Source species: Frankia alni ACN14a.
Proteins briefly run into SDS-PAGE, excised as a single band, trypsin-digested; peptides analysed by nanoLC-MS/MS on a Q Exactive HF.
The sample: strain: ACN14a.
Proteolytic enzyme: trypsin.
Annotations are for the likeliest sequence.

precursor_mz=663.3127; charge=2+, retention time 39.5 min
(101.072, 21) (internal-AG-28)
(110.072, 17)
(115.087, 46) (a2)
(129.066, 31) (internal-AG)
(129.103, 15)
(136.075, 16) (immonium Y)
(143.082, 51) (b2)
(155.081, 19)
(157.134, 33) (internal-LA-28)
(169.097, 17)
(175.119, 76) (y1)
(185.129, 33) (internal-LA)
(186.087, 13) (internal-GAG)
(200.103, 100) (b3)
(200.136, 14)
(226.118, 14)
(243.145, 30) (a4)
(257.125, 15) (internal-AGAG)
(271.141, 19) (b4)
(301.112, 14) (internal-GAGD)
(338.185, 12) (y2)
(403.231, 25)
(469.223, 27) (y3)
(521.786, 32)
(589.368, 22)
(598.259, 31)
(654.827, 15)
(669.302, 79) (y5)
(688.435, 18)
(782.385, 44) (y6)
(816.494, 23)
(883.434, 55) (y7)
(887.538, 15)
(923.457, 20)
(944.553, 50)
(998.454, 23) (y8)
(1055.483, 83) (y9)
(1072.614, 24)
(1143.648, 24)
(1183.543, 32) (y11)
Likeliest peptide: AAGAGDTLAEMYR (very strong)
Mods: none
Formula: C55H88N16O20S
Monoisotopic mass: 1324.6082 Da
Error: +2.0 ppm
Explained intensity: 68%
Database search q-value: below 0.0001
Order not fixed by the main ion series: A9-E10